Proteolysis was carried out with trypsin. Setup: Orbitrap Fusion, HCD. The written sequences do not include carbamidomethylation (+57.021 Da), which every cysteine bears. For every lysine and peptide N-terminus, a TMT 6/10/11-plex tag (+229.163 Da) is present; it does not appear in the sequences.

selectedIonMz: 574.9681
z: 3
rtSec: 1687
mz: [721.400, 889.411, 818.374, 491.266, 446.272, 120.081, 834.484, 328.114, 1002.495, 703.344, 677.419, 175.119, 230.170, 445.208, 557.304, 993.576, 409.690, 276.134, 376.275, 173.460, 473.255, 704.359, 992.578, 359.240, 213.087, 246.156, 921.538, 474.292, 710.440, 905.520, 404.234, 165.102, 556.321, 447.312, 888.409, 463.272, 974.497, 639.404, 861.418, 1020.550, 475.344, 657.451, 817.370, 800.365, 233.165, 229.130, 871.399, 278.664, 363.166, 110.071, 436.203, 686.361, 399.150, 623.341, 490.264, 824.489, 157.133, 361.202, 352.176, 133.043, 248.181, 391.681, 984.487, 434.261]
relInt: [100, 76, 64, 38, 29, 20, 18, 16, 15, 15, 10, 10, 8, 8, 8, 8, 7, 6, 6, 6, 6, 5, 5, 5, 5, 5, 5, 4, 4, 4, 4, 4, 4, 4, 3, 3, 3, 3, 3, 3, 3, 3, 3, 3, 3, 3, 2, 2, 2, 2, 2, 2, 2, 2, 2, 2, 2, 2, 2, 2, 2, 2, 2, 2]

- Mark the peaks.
  175.12 -> y1, 246.16 -> y2, 359.24 -> y3, 446.27 -> y4, 721.40 -> y6, 361.20 -> y6++, 834.48 -> y7, 905.52 -> y8, 1020.55 -> y9, 404.23 -> b2, 491.27 -> b3, 703.34 -> b5, 818.37 -> b6, 889.41 -> b7, 1002.50 -> b8, 229.13 -> y2-NH3, 556.32 -> y5-H2O, 557.30 -> y5-NH3, 278.66 -> y5-H2O++, 473.26 -> b3-H2O, 800.37 -> b6-H2O, 871.40 -> b7-H2O, 984.49 -> b8-H2O, 463.27 -> a3, 861.42 -> a7, 974.50 -> a8, 213.09 -> internal PD, 276.13 -> internal FQ, 328.11 -> internal PDD, 363.17 -> internal FQS, 399.15 -> internal PDDA, 120.08 -> F immonium, 230.17 -> tag ion

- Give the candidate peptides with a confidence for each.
  - SSSPDDAIFQSLAR (confidence 99%)

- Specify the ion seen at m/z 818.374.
  The peak at m/z 818.374 belongs to b6, i.e. the first 6 residues (SSSPDD), charge 1+.

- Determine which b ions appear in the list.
  b2, b3, b5, b6, b7 and b8.

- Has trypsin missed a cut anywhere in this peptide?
  No missed cleavages.